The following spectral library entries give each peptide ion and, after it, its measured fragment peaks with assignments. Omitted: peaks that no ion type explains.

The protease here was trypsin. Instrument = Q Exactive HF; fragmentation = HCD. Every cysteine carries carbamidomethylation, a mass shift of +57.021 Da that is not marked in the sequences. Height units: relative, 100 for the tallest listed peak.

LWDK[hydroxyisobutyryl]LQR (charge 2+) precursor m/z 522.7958
158.092 3.1 "y1-NH3"
159.092 16.9 "imm(W)"
175.119 20.6 "y1"
272.175 31.7 "a2"
300.170 14.8 "b2"
303.176 9.4 "y2"
416.262 8.7 "y3"
457.740 9.1 "y6-NH3(2+)"
466.253 6.4 "y6(2+)"
630.393 20.2 "y4"
727.407 4.3 "y5-H2O"
728.389 4.4 "y5-NH3"
745.420 100.0 "y5"
931.501 25.3 "y6"
Confidence: 0.85

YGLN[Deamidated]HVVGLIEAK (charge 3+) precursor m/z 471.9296
193.097 25.9 "a2"
200.139 11.1 "y2-H2O"
218.150 79.4 "y2"
221.092 35.5 "b2"
284.197 12.2 "GLI internal"
329.181 17.2 "y3-H2O"
347.193 24.6 "y3"
352.162 14.6 "N[Deamidated]HV internal"
366.177 11.2 "LN[Deamidated]H internal"
423.199 22.0 "GLN[Deamidated]H internal"
460.276 17.1 "y4"
465.245 11.5 "LN[Deamidated]HV internal"
483.292 19.0 "y9(2+)"
531.800 16.5 "y10-H2O(2+)"
532.300 17.6 "y10-H2O(2+) iso1"
540.806 23.9 "y10(2+)"
586.260 19.2 "b5"
597.347 10.9 "y11(2+)"
597.850 11.5 "y11(2+) iso1"
616.851 19.7 "y12-H2O(2+)"
625.859 51.1 "y12(2+)"
630.382 59.9 "y6"
729.451 100.0 "y7"
828.518 76.3 "y8"
954.496 9.1 "b9"
1080.605 12.9 "y10"
Confidence: 0.99